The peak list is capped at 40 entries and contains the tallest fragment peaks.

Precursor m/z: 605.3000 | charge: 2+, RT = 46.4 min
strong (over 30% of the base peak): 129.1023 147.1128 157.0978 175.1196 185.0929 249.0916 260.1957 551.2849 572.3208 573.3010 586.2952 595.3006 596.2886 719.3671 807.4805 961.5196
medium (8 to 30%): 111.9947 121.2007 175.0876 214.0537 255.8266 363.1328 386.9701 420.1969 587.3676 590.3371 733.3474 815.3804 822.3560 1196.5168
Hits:
  TM[+15.9949]NKEW[+15.9949]QLK 0.90
Share of listed intensity explained: 53%; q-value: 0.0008; Protein: Cytochrome c oxidase subunit 5A, mitochondrial (COX5A, P00424); Precursor neutral mass: 1208.585 Da
Annotated peaks: {"y1-H2O": 129.1023, "y1": 147.1128, "b2-CH4SO": 185.0929, "b2": 249.0916, "y2": 260.1957, "b3": 363.1328, "y4-H2O": 572.3208, "y4-NH3": 573.3010, "y4": 590.3371, "p-H2O²⁺": 596.2886, "y5": 719.3671, "b6": 822.3560, "y7": 961.5196}

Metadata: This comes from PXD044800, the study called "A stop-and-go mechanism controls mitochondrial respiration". Source species: Saccharomyces cerevisiae. Sample conditions: material: mitochondria. The proteins had been digested by trypsin. Recorded on Orbitrap Exploris 480.